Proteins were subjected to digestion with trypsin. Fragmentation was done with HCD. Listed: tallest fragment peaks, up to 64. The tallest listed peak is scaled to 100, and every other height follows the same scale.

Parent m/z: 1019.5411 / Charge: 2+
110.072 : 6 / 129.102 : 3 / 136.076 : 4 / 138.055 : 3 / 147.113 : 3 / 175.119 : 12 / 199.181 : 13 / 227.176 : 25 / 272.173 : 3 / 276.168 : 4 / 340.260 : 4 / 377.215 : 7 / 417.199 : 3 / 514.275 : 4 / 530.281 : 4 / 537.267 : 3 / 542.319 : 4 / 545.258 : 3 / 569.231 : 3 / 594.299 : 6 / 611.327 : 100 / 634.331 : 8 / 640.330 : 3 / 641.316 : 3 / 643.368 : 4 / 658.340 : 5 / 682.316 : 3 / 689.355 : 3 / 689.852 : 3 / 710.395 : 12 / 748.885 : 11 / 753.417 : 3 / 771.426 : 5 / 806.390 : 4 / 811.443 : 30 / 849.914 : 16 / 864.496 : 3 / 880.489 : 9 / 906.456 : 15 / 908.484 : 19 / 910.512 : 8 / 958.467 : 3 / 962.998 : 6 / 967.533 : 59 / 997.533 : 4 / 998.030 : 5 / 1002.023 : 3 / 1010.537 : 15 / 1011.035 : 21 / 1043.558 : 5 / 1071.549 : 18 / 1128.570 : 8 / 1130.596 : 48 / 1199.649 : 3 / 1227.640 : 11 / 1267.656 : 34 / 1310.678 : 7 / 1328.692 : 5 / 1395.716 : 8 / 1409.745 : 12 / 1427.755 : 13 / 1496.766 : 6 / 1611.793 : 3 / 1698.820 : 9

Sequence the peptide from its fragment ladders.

Precursor (2+) at m/z 1019.5411: neutral mass 2037.068 Da.

y series read C-terminus first; origin at water plus a proton (19.018):
y1 175.119: +156.101 = R
y2 276.168: +101.049 = T
y3 377.215: +101.047 = T
y4 514.275: +137.060 = H
y5 611.327: +97.052 = P
y6 710.395: +99.068 = V
y7 811.443: +101.048 = T
y8 910.512: +99.069 = V
y9 967.533: +57.021 = G
y10 1130.596: +163.063 = Y
y11 1267.656: +137.060 = H
y12 1395.716: +128.060 = Q
y13 1496.766: +101.050 = T
y14 1611.793: +115.027 = D
y15 1698.820: +87.027 = S
From: last y ion; to: whole peptide (MH+); difference: 339.25 = a gap, not read here

The b-ion series, read from the N-terminus, with a start of 1.007 (one proton):
b2 227.176: +226.169 = tentatively L/I + L/I
b3 340.260: +113.084 = L/I
b5 542.319: +202.059 = a gap, perhaps A + M, or D + S
b6 643.368: +101.049 = T
b7 771.426: +128.058 = Q
b8 908.484: +137.058 = H
b9 1071.549: +163.065 = Y
b10 1128.570: +57.021 = G
b11 1227.640: +99.070 = V
b12 1328.692: +101.052 = T
b13 1427.755: +99.063 = V

What the steps support is [226.169 Da]LSDTQHYGVTVPHTTR; they leave the rest open. Each L may be isoleucine.

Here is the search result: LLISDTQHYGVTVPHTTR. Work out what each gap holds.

- LL: calculated 226.168, observed 226.169
Calculated mass 2037.064 Da; observed 2037.068 Da.

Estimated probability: 0.99
Ion assignments: 110.072 is H immonium | 136.076 is Y immonium | 175.119 is y1 | 199.181 is a2 | 227.176 is b2 | 276.168 is y2 | 340.260 is b3 | 377.215 is y3 | 417.199 is int. ISDT | 514.275 is y4 | 542.319 is b5 | 594.299 is y5-NH3 | 611.327 is y5 | 634.331 is y11 2+ | 643.368 is b6 | 689.355 is y12-H2O 2+ | 689.852 is y12-NH3 2+ | 710.395 is y6 | 748.885 is y13 2+ | 753.417 is b7-H2O | 771.426 is b7 | 811.443 is y7 | 849.914 is y15 2+ | 880.489 is a8 | 906.456 is y16 2+ | 908.484 is b8 | 910.512 is y8 | 962.998 is y17 2+ | 967.533 is y9 | 1010.537 is p-H2O 2+ | 1011.035 is p-NH3 2+ | 1043.558 is a9 | 1071.549 is b9 | 1128.570 is b10 | 1130.596 is y10 | 1199.649 is a11 | 1227.640 is b11 | 1267.656 is y11 | 1310.678 is b12-H2O | 1328.692 is b12 | 1395.716 is y12 | 1409.745 is b13-H2O | 1427.755 is b13 | 1496.766 is y13 | 1611.793 is y14 | 1698.820 is y15